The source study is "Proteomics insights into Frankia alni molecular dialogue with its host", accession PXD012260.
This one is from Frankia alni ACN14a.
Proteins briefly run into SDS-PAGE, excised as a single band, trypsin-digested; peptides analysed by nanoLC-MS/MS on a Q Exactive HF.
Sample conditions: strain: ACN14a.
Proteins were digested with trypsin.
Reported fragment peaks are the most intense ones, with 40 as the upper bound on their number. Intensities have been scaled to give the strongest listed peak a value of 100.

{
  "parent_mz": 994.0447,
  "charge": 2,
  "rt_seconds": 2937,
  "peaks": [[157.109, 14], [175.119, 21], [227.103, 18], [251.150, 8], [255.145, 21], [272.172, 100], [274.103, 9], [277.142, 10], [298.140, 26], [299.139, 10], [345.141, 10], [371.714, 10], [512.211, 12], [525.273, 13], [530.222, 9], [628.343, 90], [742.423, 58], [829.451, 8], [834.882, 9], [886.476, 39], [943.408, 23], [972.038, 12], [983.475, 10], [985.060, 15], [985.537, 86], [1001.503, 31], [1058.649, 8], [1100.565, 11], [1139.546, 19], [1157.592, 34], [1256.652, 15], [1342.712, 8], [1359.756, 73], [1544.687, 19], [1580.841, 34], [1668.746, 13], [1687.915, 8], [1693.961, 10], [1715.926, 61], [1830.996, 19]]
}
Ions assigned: 157.109 (y1-H2O) | 175.119 (y1) | 227.103 (internal-EP) | 251.150 (internal-HL) | 255.145 (y2-NH3) | 272.172 (y2) | 277.142 (b2-NH3) | 628.343 (y6) | 985.537 (prec-NH3++) | 1058.649 (b10) | 1359.756 (b12) | 1580.841 (y15) | 1715.926 (b16) | 1830.996 (y17)
ID: RHLPVTAALVWDAVGEPR [highly likely]
Modifications: none
Chemical formula: C90H143N27O24
Calculated monoisotopic mass: 1986.0799 Da
Matched intensity: 56%
Protein's organism: Frankia alni
Observed mass: 1986.075 Da
Order taken from the database: H2-L3, P4-V10, W11-D12, A13-E16